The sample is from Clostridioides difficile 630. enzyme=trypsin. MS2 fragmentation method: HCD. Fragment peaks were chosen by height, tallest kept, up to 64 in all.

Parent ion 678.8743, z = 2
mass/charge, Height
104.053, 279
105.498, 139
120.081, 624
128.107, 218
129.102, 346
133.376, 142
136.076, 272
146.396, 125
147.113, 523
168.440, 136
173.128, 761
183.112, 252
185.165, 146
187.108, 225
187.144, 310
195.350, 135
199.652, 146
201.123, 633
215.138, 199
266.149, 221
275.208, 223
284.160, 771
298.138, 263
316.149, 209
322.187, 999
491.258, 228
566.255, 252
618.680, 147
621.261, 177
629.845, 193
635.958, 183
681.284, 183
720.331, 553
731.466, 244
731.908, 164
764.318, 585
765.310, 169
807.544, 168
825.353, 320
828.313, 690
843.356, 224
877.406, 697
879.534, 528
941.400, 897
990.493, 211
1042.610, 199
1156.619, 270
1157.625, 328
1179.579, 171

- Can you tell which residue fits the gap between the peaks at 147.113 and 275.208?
  The peaks are 128.095 apart, matching lysine (K) with residue mass 128.095.

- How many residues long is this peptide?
  The peptide is 11 residues long.

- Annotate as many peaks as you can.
  y1 147.113; y2 275.208; y6 731.466; y9 1156.619; b2 201.123; b3 316.149; y1-H2O 129.102; b2-H2O 183.112; b3-H2O 298.138; a2 173.128; F immonium 120.081; Y immonium 136.076; y9 M+1 1157.625

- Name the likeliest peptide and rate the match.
  VTDYFETIIKK
ID confidence: very high, 98%
Likely co-fragmented peptide: LSTILM(+15.99)DEDFR [z=2] - y2 322.187; y4 566.255; y5 681.284; y6 828.313; y7 941.400